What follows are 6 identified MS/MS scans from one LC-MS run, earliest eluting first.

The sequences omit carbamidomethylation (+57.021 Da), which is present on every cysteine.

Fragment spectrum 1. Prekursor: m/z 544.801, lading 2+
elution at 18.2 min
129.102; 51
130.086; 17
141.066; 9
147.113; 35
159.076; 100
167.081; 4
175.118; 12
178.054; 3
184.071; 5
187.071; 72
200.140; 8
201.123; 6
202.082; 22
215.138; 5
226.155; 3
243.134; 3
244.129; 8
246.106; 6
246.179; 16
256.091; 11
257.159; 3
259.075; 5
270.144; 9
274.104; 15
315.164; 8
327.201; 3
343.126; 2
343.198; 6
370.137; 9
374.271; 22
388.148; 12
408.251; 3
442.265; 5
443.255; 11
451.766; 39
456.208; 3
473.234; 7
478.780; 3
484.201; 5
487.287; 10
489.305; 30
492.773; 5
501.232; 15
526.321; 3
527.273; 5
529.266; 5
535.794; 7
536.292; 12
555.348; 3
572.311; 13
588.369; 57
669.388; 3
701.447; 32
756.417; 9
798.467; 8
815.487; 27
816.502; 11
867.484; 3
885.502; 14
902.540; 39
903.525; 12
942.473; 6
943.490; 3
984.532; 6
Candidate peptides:
1. DASNLVN[Deamidated]KVK (99%)
Ions assigned:
129.102,y1-18
130.086,y1-17
147.113,y1
159.076,a2
184.071,internal-SN-18
187.071,b2
202.082,internal-SN
244.129,internal-N[Deamidated]K
246.106,a3
246.179,y2
256.091,b3-18
274.104,b3
315.164,internal-SNL
327.201,internal-NLV
343.198,internal-VN[Deamidated]K
370.137,b4-18
374.271,y3
388.148,b4
408.251,y7^2
442.265,internal-VN[Deamidated]KV
443.255,y8-17^2
451.766,y8^2
473.234,a5
478.780,y9-17^2
484.201,b5-17
487.287,y9^2
489.305,y4
501.232,b5
535.794,precursor-18^2
536.292,precursor-17^2
588.369,y5
701.447,y6
798.467,y7-17
815.487,y7
885.502,y8-17
902.540,y8
942.473,b9

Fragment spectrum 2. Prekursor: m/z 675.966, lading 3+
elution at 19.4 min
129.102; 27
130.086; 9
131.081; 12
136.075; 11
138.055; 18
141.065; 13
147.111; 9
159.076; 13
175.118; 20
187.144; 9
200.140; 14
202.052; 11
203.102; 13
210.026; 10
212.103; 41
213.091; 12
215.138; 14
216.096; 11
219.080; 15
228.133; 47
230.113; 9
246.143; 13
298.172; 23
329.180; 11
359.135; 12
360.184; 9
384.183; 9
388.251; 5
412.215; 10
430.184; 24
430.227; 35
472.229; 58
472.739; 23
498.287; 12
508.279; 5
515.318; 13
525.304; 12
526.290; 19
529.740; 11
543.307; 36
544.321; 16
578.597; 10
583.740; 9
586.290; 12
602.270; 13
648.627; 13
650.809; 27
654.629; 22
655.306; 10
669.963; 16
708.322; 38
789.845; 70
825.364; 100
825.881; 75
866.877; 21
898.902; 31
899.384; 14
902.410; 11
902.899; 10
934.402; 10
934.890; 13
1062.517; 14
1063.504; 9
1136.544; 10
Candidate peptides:
1. GTAM[Oxidation]AYDQ[Deamidated]IDGAPEERER (98%)
Ions assigned:
131.081,a2
136.075,immonium Y
141.065,b2-18
159.076,b2
175.118,y1
212.103,b3-18
219.080,internal-AM[Oxidation]
230.113,b3
359.135,b4-18
472.229,y8^2
529.740,y9^2
586.290,y10^2
650.809,y11^2
654.629,precursor-64^3
669.963,precursor-18^3
708.322,y12^2
789.845,y13^2
825.364,y14^2
898.902,y15^2
902.410,y16-64^2
934.402,y16^2

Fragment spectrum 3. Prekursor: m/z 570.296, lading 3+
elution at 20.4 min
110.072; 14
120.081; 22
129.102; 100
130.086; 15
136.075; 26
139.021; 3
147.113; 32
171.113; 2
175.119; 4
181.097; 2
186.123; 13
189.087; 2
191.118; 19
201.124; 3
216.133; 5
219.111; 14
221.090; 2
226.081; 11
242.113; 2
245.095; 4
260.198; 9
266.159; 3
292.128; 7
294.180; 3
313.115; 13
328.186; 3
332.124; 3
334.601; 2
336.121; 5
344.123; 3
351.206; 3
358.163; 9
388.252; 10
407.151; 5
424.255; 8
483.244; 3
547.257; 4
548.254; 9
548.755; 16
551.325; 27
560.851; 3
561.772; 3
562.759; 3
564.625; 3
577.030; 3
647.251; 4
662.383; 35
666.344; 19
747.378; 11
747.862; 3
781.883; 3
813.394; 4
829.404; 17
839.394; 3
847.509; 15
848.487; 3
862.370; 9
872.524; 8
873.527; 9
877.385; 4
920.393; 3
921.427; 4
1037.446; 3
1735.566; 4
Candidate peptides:
1. KSPM[Oxidation]SPW[Dioxidation]GKPTLGFK (85%)
2. something unlisted (15%)
Ions assigned:
120.081,immonium F
129.102,y1-18
130.086,y1-17
147.113,y1
216.133,b2
294.180,y2
351.206,y3
424.255,y8^2
547.257,b5
564.625,precursor-17^3
647.251,internal-PM[Oxidation]SPW[Dioxidation]
662.383,y6
747.378,y13^2
781.883,b14^2
847.509,y8
862.370,b7

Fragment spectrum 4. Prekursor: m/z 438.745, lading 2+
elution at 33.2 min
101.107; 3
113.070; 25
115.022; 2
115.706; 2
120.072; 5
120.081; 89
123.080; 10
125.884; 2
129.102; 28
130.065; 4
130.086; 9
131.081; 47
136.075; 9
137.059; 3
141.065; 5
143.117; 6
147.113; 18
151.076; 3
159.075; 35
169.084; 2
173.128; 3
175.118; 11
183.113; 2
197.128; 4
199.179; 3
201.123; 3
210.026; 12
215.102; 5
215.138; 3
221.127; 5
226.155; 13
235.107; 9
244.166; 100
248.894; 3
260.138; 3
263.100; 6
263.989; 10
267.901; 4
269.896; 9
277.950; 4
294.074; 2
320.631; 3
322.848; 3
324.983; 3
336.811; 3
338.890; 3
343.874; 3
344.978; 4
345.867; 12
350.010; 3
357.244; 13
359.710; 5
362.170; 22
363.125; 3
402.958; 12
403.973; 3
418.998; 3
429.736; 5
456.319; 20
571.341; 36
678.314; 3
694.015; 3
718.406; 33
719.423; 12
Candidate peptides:
1. GTFDVLPK (99%)
Ions assigned:
101.107,immonium K
120.081,immonium F
129.102,y1-18
130.086,y1-17
131.081,a2
141.065,b2-18
147.113,y1
159.075,b2
215.102,internal-DV
226.155,y2-18
235.107,internal-FD-28
244.166,y2
263.100,internal-FD
357.244,y3
359.710,y6^2
362.170,internal-FDV
429.736,precursor-18^2
456.319,y4
571.341,y5
718.406,y6

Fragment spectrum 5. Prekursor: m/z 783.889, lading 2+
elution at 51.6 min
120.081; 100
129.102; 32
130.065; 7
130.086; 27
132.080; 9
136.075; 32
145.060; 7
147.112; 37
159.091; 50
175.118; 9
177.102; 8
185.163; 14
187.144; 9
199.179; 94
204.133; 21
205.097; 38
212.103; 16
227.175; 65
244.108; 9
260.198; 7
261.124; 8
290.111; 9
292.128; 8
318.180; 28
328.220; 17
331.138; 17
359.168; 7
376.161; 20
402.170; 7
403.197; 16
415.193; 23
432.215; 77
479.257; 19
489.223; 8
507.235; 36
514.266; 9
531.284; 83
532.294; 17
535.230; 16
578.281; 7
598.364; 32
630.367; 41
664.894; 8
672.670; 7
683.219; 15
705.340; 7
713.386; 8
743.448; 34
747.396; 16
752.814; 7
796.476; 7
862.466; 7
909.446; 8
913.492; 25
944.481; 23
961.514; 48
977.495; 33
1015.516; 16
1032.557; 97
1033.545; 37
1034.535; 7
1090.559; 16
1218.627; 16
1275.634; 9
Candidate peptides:
1. FGSGWAW[Dioxidation]LVVNNGK (90%)
Ions assigned:
120.081,immonium F
129.102,y1-18
130.086,y1-17
145.060,internal-GS
147.112,y1
159.091,immonium W
177.102,a2
204.133,y2
205.097,b2
244.108,internal-GW
290.111,internal-AW[Dioxidation]
292.128,b3
318.180,y3
331.138,b4-18
403.197,internal-AW[Dioxidation]L
415.193,y4-17
432.215,y4
507.235,a5
514.266,y5-17
531.284,y5
535.230,b5
630.367,y6
743.448,y7
944.481,y8-17
961.514,y8
1015.516,y9-17
1032.557,y9
1218.627,y10
1275.634,y11

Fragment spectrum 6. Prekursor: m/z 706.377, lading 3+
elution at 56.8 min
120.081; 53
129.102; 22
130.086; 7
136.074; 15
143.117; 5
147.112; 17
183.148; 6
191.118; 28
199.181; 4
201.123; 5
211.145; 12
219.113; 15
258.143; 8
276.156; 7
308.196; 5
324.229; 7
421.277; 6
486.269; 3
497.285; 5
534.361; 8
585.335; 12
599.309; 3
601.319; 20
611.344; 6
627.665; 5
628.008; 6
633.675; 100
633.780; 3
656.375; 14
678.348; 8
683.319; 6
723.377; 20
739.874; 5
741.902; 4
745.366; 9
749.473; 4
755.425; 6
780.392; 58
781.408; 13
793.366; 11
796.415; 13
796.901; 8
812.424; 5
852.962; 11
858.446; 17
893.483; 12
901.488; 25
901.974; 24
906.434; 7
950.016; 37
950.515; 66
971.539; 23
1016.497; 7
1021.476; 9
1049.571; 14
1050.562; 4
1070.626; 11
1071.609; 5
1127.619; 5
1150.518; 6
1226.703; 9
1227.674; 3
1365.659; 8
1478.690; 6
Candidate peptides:
1. FAPPLIISKEDLDW[Dioxidation]AIEK (85%)
2. something unlisted (15%)
Ions assigned:
120.081,immonium F
129.102,y1-18
130.086,y1-17
147.112,y1
191.118,a2
219.113,b2
258.143,y2-18
276.156,y2
308.196,internal-PPL
324.229,internal-PLI
633.675,y16^3
678.348,y5
683.319,y11^2
739.874,y12^2
793.366,y6
796.415,y13^2
852.962,y14^2
901.488,y15^2
950.016,y16^2
950.515,y16^2 isotope
1021.476,y8
1150.518,y9
1365.659,y11

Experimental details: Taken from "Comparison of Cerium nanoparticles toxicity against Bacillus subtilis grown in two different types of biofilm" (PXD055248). The biological material was derived from Bacillus subtilis. Proteins were digested with trypsin. Run on Q Exactive.